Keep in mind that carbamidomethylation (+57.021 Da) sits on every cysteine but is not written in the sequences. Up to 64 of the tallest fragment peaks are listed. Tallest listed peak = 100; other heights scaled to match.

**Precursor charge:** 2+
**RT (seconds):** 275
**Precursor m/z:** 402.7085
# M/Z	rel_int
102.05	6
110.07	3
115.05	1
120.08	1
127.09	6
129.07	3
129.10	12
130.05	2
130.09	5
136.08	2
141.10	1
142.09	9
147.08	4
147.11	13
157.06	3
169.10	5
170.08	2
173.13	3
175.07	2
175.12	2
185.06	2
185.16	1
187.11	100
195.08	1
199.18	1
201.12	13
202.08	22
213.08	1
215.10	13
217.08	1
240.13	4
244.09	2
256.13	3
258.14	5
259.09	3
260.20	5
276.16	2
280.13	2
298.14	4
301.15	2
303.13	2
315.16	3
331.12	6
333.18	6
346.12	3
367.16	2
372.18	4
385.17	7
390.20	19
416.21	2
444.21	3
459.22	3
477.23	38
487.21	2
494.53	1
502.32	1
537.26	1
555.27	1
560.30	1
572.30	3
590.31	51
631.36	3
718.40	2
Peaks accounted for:
m/z 147.11: y1 +K
m/z 276.16: y2 +E
m/z 333.18: y3 +G
m/z 390.20: y4 +G
m/z 477.23: y5 +S
m/z 590.31: y6 +L
m/z 215.10: b2 +DV
m/z 129.10: y1-H2O
m/z 130.09: y1-NH3
m/z 258.14: y2-H2O
m/z 315.16: y3-H2O
m/z 459.22: y5-H2O
m/z 572.30: y6-H2O
m/z 187.11: a2
m/z 115.05: internal GG
m/z 173.13: internal LS-CO
m/z 201.12: internal LS
m/z 202.08: internal SGG
m/z 244.09: internal GGE
m/z 331.12: internal SGGE
m/z 102.05: immonium E
Call: DVLSGGEK
Match confidence: very high, 99%
Error: -0.1 ppm
Order not shown by the fragments: D1-V2

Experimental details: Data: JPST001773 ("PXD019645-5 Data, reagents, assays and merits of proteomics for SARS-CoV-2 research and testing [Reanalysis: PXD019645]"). Digested with trypsin. The mass spectrometer used for acquisition was Orbitrap Fusion Lumos.